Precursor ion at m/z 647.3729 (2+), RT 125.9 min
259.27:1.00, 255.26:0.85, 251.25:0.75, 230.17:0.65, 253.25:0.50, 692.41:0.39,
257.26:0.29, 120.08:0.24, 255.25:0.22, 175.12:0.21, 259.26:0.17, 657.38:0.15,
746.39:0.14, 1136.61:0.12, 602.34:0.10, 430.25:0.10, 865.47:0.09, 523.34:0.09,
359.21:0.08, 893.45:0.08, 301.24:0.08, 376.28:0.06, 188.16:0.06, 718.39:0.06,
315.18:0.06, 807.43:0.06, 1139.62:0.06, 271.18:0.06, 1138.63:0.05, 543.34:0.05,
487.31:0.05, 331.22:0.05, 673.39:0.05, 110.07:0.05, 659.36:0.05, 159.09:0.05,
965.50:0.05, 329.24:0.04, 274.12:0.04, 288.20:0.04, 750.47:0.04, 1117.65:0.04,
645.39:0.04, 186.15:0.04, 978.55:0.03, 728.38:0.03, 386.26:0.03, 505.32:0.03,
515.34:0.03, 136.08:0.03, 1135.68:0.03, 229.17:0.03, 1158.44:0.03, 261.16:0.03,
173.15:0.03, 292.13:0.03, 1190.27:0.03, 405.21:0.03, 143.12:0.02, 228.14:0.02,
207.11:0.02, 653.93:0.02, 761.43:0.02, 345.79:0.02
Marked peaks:
120.08,F immonium
175.12,y1+
230.17,tag ion
271.18,y2-NH3+
274.12,int. GSF-H2O
288.20,y2+
292.13,int. GSF
301.24,a1+
329.24,b1+
386.26,b2+
405.21,int. GSFL
487.31,b3+
602.34,b4+
692.41,y6+
718.39,a6+
728.38,b6-H2O+
746.39,b6+
807.43,y7+
865.47,a7+
893.45,b7+
965.50,y9+
Putative IDs:
1) [TMT6plex]-VGTN[Deamidated]GSFLLR | near certain
Molecular formula: C55[13C]4H97N14[15N]O17
Calculated mass: 1292.7291 Da
Explained intensity: 31%
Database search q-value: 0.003
Stretches of unproven order: G5-S6

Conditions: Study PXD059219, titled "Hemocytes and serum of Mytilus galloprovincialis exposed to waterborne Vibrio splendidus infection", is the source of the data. The biological source of the sample is Mytilus galloprovincialis. Mediterranean mussels were challenged with waterborne Vibrio splendidus for 24 hours and hemolymph proteomes were compared with unchallenged controls. Hemocytes and serum were analysed separately, each as a TMT 10-plex of 5 control and 5 infected pools, fractionated into 8 high-pH fractions. Hemolymph pools centrifuged into hemocytes and serum; urea/thiourea/CHAPS lysis, acetone precipitation, TCEP/IAA, trypsin digestion; TMT-10plex labelling (5 control, 5 infected), high-pH reversed-phase fractionation into 8 fractions; nanoLC-MS/MS on LTQ-Orbitrap Elite. Experimental condition: run type: fraction series; material: hemocytes; tmt mix: 5 control and 5 Vibrio splendidus infected pools; fraction: high pH fraction 6. The peptides come from proteins digested with trypsin. Tandem mass spectra were obtained on LTQ Orbitrap Elite.